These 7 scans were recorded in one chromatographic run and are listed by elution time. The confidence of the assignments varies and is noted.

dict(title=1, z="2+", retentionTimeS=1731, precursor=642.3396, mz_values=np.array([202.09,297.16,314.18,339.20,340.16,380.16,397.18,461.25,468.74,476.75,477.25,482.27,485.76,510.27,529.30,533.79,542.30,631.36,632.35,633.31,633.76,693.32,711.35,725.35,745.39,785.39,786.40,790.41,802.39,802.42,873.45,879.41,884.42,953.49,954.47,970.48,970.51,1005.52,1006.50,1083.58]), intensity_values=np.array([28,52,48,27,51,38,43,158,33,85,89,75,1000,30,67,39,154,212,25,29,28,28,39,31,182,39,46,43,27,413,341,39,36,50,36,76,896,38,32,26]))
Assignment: AEIPGANGITNAR (fair, 75%); or AEIPAGNGITNAR (speculative, 15%); or AELPGANGITNAR (speculative, 10%)
Fragment annotation for the first candidate: 461.25: y4, 631.36: y6, 745.39: y7, 873.45: y9, 970.51: y10, 485.76: y10²⁺, 1083.58: y11, 542.30: y11²⁺, 953.49: y10-NH3, 476.75: y10-H2O²⁺, 693.32: b8-NH3, 339.20: internal IPGA, 340.16: internal PGAN, 397.18: internal PGANG, 510.27: internal PGANGI, 477.25: y10-H2O²⁺ M+1

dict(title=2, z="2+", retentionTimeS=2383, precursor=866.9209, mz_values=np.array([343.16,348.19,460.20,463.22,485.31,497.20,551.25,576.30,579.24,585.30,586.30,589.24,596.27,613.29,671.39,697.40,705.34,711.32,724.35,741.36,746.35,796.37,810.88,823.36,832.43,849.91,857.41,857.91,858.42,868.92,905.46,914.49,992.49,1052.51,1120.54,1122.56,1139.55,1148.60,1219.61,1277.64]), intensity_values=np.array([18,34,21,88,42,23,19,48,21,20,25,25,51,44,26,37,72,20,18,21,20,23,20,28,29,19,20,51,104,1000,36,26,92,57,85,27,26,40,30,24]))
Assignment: LNDNGVQSSIELDSNK (firm, 99%)
Fragment annotation: 348.19: y3, 463.22: y4, 576.30: y5, 705.34: y6, 905.46: y8, 992.49: y9, 1120.54: y10, 1219.61: y11, 343.16: b3, 613.29: b6, 741.36: b7, 497.20: b5-NH3, 596.27: b6-NH3, 1139.55: b11-H2O, 585.30: a6, 857.91: p-H2O²⁺, 858.42: p-NH3²⁺

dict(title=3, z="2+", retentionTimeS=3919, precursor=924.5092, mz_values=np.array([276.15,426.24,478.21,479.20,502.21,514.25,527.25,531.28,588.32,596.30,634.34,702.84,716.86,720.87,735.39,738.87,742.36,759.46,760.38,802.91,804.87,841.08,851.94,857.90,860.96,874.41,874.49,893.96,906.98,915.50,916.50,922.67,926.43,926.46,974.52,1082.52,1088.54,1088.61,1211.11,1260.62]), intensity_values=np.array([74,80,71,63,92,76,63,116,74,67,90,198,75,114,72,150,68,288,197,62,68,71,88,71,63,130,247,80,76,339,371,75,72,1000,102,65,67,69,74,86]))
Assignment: KVSSETQTIDSLDALLK (good, 90%)
Fragment annotation: 759.46: y7, 874.49: y8, 1088.61: y10, 531.28: b5, 760.38: b7, 974.52: b9, 702.84: b13²⁺, 851.94: y16-NH3²⁺, 514.25: b5-NH3, 742.36: b7-H2O, 915.50: p-H2O²⁺

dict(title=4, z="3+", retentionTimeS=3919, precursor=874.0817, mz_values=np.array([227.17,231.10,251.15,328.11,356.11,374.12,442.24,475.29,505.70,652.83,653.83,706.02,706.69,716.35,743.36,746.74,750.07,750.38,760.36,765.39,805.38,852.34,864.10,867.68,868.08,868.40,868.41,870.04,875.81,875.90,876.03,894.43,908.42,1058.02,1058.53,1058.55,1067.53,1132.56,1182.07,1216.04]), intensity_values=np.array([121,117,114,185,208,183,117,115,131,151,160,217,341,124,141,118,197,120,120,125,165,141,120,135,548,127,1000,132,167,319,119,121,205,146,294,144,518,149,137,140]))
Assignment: EEDLSEEDKQLKEELELC(+57.02)VER (tentative, 60%)
Fragment annotation: 805.38: y6, 652.83: y10²⁺, 1067.53: y17²⁺, 374.12: b3, 908.42: b15²⁺, 1058.53: y17-H2O²⁺, 356.11: b3-H2O, 231.10: a2, 868.08: p-H2O³⁺, 868.40: p-NH3³⁺, 868.41: p-H2O³⁺ M+1

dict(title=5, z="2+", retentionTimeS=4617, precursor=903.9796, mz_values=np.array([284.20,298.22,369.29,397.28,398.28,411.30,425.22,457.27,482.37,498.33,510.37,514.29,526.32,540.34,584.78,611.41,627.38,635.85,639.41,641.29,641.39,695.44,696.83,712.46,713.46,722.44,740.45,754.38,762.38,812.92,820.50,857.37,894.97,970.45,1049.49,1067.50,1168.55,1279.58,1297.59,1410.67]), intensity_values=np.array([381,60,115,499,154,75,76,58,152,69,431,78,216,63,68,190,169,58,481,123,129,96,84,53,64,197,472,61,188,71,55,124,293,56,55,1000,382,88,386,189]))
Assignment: ALVLLETPLSETDSYR (firm, 99%)
Fragment annotation: 425.22: y3, 641.29: y5, 857.37: y7, 970.45: y8, 1067.50: y9, 1168.55: y10, 584.78: y10²⁺, 1297.59: y11, 1410.67: y12, 762.38: y13²⁺, 284.20: b3, 397.28: b4, 510.37: b5, 639.41: b6, 740.45: b7, 1049.49: y9-H2O, 1279.58: y11-H2O, 696.83: y12-H2O²⁺, 722.44: b7-H2O, 369.29: a4, 482.37: a5, 611.41: a6, 712.46: a7, 894.97: p-H2O²⁺, 457.27: internal LLET

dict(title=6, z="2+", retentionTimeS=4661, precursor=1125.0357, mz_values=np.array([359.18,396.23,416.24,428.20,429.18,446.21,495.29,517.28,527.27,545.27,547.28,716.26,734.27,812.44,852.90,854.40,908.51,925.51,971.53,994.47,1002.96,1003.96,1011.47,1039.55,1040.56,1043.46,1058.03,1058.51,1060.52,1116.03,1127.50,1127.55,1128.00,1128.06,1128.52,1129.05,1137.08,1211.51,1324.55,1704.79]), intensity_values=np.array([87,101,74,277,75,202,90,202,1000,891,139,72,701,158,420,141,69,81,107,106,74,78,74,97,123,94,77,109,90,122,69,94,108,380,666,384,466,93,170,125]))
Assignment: VQMSVPGILNPHEIPEDMQD (firm, 99%)
Fragment annotation: 734.27: y6, 1324.55: y11, 1704.79: y15, 852.90: y15²⁺, 1011.47: y18²⁺, 359.18: b3, 446.21: b4, 545.27: b5, 812.44: b8, 925.51: b9, 1039.55: b10, 994.47: b18²⁺, 1058.51: b19²⁺, 716.26: y6-H2O, 1002.96: y18-NH3²⁺, 428.20: b4-H2O, 429.18: b4-NH3, 527.27: b5-H2O, 517.28: a5, 1116.03: p-H2O²⁺, 495.29: internal PGILN, 1040.56: b10 M+1

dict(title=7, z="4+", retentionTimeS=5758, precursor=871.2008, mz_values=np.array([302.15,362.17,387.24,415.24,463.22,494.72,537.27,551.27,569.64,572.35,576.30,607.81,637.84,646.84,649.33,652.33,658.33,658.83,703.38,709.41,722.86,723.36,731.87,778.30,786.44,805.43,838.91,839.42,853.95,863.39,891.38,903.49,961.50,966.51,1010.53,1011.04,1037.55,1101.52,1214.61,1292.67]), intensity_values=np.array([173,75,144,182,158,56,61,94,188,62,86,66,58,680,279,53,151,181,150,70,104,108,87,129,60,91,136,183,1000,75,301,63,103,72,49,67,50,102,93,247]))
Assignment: FC(+57.02)DAFHIPIITFVDVPGFLPGTAQEHNGIIR (firm, 99%)
Fragment annotation: 572.35: y5, 709.41: y6, 966.51: y8, 1037.55: y9, 1292.67: y12, 646.84: y12²⁺, 703.38: y13²⁺, 805.43: y15²⁺, 853.95: y16²⁺, 569.64: y16³⁺, 903.49: y17²⁺, 1010.53: y19²⁺, 778.30: b6, 891.38: b7, 494.72: b8²⁺, 1101.52: b9, 551.27: b9²⁺, 1214.61: b10, 607.81: b10²⁺, 658.33: b11²⁺, 731.87: b12²⁺, 838.91: b14²⁺, 637.84: y12-H2O²⁺, 649.33: b11-H2O²⁺, 722.86: b12-H2O²⁺, 863.39: a7, 302.15: internal PGF, 362.17: internal FVD, 415.24: internal PGFL, 463.22: internal TFVD, 658.83: b11²⁺ M+1, 723.36: b12-H2O²⁺ M+1, 839.42: b14²⁺ M+1, 1011.04: y19²⁺ M+1

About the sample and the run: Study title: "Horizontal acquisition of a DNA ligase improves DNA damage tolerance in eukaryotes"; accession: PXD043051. Material from Adineta vaga was analysed. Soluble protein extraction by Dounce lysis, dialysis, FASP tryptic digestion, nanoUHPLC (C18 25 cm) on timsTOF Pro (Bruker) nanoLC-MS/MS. Experimental condition: material: whole animal soluble protein extract. Cleavage enzyme: trypsin. Note that the instrument was timsTOF Pro.